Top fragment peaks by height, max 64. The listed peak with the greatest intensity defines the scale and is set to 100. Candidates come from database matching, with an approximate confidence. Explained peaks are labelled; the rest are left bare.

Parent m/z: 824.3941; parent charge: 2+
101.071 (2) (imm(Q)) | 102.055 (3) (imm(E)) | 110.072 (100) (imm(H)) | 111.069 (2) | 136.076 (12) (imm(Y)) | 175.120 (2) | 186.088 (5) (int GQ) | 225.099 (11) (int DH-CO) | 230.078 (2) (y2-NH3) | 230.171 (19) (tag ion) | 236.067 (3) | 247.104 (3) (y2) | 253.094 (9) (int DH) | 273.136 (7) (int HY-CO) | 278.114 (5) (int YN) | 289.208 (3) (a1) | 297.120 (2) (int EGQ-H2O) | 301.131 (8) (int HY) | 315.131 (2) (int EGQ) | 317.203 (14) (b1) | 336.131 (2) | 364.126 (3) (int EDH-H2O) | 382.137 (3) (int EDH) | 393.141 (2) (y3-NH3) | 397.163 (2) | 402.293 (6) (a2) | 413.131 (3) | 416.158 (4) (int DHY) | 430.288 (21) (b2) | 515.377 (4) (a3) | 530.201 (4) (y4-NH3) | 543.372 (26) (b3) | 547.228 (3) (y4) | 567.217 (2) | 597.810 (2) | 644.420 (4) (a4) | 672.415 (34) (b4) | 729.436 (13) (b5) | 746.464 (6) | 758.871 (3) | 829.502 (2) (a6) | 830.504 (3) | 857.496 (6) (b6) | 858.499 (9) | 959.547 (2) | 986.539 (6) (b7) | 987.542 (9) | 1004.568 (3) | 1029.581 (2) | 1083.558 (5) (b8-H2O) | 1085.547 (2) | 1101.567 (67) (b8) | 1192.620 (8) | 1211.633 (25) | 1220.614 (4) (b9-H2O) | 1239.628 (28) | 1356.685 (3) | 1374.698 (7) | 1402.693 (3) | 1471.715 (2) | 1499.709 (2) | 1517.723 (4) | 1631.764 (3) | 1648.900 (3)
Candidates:
  [TMT6plex]-SLLEGQEDHYNN [99%]
Formula: C67[13C]4H107N18[15N]O26 | Calculated mass: 1646.7739 Da | Share of listed intensity explained: 74% | Cleavages seen: 9 of 11 | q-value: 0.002 | Residues whose order the peaks leave open: H9-Y10

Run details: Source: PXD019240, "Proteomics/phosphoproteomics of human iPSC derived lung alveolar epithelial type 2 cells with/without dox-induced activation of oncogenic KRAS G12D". Taxonomy: Homo sapiens. The sample: strain: iPSC line with NKX2-1 GFP and SFTPC tdTomato reporters; material: iPSC-derived alveolar epithelial type 2 cells; genotype: doxycycline-inducible KRAS G12D in AAVS1; extract: whole proteome; tmt mix: doxycycline vs vehicle. Proteolytic enzyme: trypsin. The measurements were made on Q Exactive HF-X. Fragment peaks have been charge-reduced to 1+ wherever their charge could be determined.